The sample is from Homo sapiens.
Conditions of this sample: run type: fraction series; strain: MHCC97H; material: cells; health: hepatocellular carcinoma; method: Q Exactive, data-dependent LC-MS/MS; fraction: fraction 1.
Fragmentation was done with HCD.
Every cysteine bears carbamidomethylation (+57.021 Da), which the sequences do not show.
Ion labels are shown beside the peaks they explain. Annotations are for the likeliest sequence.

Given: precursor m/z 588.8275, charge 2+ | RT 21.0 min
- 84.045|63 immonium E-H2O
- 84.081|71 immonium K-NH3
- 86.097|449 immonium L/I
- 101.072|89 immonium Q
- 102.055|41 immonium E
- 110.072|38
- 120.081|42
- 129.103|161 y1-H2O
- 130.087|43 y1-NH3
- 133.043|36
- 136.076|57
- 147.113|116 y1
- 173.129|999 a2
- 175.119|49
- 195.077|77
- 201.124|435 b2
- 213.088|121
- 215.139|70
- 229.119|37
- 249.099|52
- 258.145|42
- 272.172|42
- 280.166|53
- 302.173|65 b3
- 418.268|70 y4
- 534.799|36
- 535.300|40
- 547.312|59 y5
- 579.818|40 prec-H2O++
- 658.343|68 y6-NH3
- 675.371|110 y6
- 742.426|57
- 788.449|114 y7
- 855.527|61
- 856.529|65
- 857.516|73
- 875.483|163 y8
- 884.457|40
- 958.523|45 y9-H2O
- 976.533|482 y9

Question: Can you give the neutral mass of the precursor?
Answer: Using (m/z − 1.00728) × 2, the mass is 1175.640 Da.

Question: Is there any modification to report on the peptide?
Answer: No.

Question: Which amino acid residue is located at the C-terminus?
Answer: Lysine (K).

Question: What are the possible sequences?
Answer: TVTSLQETGLK
Certainty: very high, 99%

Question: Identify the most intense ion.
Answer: Peak at m/z 173.129, assigned a2: the first 2 residues (TV), charge 1+, minus CO.

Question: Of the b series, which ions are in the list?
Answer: b2 and b3.